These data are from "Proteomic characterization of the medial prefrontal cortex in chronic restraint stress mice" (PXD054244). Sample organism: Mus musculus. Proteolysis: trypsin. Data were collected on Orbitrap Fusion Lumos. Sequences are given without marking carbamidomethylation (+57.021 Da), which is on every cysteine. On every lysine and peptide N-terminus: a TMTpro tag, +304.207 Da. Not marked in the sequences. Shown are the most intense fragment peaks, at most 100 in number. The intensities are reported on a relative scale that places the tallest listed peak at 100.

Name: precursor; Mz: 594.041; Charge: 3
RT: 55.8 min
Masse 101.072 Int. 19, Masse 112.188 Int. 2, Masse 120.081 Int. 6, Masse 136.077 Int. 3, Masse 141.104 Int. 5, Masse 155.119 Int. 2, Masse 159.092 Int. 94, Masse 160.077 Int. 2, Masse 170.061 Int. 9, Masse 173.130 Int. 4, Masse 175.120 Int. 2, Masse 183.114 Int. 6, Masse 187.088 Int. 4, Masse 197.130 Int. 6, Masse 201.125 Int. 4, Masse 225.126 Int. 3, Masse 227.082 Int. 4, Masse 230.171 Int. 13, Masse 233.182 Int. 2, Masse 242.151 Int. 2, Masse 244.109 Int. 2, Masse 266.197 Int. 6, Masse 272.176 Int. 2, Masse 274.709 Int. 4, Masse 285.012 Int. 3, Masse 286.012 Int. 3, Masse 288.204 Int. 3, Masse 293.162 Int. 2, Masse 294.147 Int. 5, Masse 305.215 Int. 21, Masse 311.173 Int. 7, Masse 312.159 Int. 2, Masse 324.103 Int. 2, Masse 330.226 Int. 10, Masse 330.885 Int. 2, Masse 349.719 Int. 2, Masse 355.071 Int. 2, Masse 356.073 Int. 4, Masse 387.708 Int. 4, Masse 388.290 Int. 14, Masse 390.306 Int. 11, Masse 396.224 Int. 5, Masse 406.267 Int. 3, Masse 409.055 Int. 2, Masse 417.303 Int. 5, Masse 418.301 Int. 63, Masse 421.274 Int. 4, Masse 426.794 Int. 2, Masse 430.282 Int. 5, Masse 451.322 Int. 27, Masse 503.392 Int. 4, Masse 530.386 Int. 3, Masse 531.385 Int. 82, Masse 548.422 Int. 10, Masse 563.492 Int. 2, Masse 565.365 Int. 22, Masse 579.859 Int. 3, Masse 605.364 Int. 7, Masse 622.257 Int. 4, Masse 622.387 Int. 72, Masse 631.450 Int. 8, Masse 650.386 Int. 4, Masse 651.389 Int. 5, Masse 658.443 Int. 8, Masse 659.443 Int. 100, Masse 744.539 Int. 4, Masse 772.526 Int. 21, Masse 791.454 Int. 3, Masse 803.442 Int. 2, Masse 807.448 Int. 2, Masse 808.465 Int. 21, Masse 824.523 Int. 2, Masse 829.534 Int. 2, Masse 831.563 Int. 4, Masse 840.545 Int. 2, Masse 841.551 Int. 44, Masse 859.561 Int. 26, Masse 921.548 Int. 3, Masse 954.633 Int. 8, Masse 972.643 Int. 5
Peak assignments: 451.32 is y1+, 565.37 is y2+, 622.39 is y3+, 808.47 is y4+, 921.55 is y5+, 418.30 is b1+, 531.39 is b2+, 659.44 is b3+, 772.53 is b4+, 859.56 is b5+, 972.64 is b6+, 605.36 is y3-NH3+, 396.22 is y4-NH3++, 841.55 is b5-H2O+, 954.63 is b6-H2O+, 390.31 is a1+, 503.39 is a2+, 631.45 is a3+, 744.54 is a4+, 831.56 is a5+, 173.13 is int IS-CO, 183.11 is int IS-H2O, 201.13 is int IS, 242.15 is int LQ, 244.11 is int WG, 101.07 is imm(Q), 159.09 is imm(W), 305.22 is whole tag
Proposed peptide: LLQISLWGNK [99%]
Mods: only the fixed ones
Chemical formula: C71[13C]14H140N16[15N]4O20
Explained intensity: 76%
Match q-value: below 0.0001
Protein match: Damage-control phosphatase ARMT1 (Armt1, A6H630)
Location: 183-192
Measured neutral mass: 1779.101 Da
Stretches of unproven order: none